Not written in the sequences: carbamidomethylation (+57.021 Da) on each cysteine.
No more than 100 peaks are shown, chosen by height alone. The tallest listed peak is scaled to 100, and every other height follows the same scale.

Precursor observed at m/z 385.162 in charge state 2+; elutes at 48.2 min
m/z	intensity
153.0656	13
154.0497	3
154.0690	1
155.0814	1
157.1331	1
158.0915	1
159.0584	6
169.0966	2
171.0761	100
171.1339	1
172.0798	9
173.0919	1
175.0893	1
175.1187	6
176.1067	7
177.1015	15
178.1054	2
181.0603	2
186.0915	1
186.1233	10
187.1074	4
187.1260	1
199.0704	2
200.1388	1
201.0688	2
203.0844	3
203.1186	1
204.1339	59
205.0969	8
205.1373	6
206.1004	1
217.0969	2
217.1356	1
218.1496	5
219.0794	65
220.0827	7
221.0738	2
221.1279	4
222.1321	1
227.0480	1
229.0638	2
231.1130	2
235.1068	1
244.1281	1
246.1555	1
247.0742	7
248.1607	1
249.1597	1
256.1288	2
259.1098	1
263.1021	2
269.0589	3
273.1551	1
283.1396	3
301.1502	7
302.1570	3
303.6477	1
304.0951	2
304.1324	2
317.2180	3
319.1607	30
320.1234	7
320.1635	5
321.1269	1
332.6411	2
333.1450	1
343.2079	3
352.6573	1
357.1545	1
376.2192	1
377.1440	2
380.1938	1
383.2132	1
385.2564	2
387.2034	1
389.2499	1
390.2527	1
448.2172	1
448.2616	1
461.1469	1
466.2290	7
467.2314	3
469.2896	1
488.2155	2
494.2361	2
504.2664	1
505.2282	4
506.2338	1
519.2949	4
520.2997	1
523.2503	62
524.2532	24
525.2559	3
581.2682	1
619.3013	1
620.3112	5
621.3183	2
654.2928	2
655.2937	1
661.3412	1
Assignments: 204.1339 (y2), 319.1607 (y3), 466.2290 (y4), 523.2503 (y5), 654.2928 (y6), 247.0742 (b2), 304.0951 (b3), 186.1233 (y2-H2O), 187.1074 (y2-NH3), 301.1502 (y3-H2O), 448.2172 (y4-H2O), 229.0638 (b2-H2O), 219.0794 (a2), 177.1015 (internal-GF-CO), 205.0969 (internal-GF), 235.1068 (internal-FD-CO), 263.1021 (internal-FD), 320.1234 (internal-GFD), 377.1440 (internal-GFDG), 178.1054 (internal-GF-CO M+1), 187.1260 (y2-H2O M+1), 205.1373 (y2 M+1), 206.1004 (internal-GF M+1), 220.0827 (a2 M+1), 320.1635 (y3 M+1), 321.1269 (internal-GFD M+1), 467.2314 (y4 M+1), 524.2532 (y5 M+1), 525.2559 (y5 M+2), 655.2937 (y6 M+1)
ID: DMGFDGK
Estimated confidence: firm
Alternative assignments: none found
PTMs: none
Molecular formula: C32H48N8O12S
Calculated monoisotopic mass: 768.3112 Da
Matched intensity: 58%
Protein match: Citrate lyase, beta subunit (citE, Q5LXD8)
Species: Ruegeria pomeroyi
Precursor neutral mass: 768.309 Da
Order not shown by the fragments: G6-K7

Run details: Species listed for the study: Alteromonas macleodii and Ruegeria pomeroyi DSS-3. Sample conditions: strain: DSS-3; material: cells; medium: acetate. Proteins were digested with trypsin. Analysis was carried out on Orbitrap Fusion.